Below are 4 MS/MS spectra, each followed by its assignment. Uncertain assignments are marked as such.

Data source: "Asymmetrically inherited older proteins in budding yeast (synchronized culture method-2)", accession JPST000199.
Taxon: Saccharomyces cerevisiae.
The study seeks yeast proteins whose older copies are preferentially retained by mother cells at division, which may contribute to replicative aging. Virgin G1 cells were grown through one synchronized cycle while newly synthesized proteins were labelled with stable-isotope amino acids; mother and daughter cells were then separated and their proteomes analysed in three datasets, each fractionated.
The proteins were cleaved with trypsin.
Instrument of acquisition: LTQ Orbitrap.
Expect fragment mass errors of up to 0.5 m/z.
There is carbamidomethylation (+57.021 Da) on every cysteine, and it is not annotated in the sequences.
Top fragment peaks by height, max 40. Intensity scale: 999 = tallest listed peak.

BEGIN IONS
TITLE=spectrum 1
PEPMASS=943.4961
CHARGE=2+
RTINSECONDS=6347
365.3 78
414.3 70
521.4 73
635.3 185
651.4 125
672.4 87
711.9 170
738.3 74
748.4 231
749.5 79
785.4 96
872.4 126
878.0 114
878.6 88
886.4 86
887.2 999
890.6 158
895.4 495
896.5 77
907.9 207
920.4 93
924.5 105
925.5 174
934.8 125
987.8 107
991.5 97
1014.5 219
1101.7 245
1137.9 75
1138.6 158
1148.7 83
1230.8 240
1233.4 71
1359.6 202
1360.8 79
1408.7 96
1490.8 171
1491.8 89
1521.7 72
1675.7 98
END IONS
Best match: IPGGAMEESLFINGVAFK(+6) (fairly high, 90%)
Elemental formula: C80[13C]6H134N20O25S
Share of listed intensity explained: 44%
Cleavages seen: 6 of 17
Peak labels: 785.4 = b8, 872.4 = b9, 878.0 = y17-H2O++, 887.2 = y17++, 934.8 = precursor-H2O++, 1014.5 = y9, 1101.7 = y10, 1230.8 = y11, 1359.6 = b13 or y12, 1490.8 = y13, 1491.8 = y13 M+1, 1675.7 = y16

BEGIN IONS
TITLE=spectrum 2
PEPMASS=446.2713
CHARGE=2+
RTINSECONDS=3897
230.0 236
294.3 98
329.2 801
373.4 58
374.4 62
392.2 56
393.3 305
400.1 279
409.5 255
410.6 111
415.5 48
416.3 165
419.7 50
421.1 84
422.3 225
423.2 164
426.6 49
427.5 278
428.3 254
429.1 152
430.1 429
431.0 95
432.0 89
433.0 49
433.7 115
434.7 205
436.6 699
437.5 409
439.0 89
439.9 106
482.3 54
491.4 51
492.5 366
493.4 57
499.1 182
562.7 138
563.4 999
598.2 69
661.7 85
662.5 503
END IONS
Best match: NDVAVVLR(+6) (high, 99%)
Elemental formula: C32[13C]6H68N12O12
Share of listed intensity explained: 46%
Cleavages seen: 5 of 7
Peak labels: 230.0 = b2, 294.3 = y2, 329.2 = b3, 393.3 = y3, 400.1 = b4, 482.3 = b5-NH3, 492.5 = y4, 493.4 = y4 M+1, 499.1 = b5, 563.4 = y5, 598.2 = b6, 662.5 = y6

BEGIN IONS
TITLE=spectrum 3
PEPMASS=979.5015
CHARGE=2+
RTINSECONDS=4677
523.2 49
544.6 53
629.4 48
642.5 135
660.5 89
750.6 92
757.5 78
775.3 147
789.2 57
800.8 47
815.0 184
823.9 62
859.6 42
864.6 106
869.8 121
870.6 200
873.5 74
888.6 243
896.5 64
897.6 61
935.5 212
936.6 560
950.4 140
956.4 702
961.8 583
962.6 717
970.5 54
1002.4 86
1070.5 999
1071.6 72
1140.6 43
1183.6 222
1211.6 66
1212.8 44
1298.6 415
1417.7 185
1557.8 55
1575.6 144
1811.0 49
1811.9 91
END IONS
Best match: VIVAGTLDINPDDDYGFK(+6) (fairly high, 90%)
Elemental formula: C82[13C]6H134N20O30
Share of listed intensity explained: 23%
Cleavages seen: 6 of 17
Peak labels: 523.2 = b6-H2O, 750.6 = y6, 815.0 = y15-H2O++, 823.9 = y15++, 864.6 = b9-H2O, 873.5 = y16++, 962.6 = y8, 970.5 = precursor-H2O++, 1417.7 = y12, 1557.8 = y14-H2O, 1575.6 = y14

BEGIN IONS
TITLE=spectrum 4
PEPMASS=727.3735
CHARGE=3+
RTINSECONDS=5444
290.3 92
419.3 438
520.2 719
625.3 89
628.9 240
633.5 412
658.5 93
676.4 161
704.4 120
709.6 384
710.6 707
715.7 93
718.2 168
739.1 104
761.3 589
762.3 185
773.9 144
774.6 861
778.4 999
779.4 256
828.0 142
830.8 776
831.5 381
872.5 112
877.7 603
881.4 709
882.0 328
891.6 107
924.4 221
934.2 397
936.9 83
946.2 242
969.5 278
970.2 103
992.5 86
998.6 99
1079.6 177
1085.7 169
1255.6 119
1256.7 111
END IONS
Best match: GGQAIVVHPDYLYGAITEDR(+6) (medium, 80%)
Peak labels: 625.3 = b7, 709.6 = y12++, 778.4 = y13++, 828.0 = y14++ or b16++, 877.7 = y15++, 934.2 = y16++, 969.5 = y17++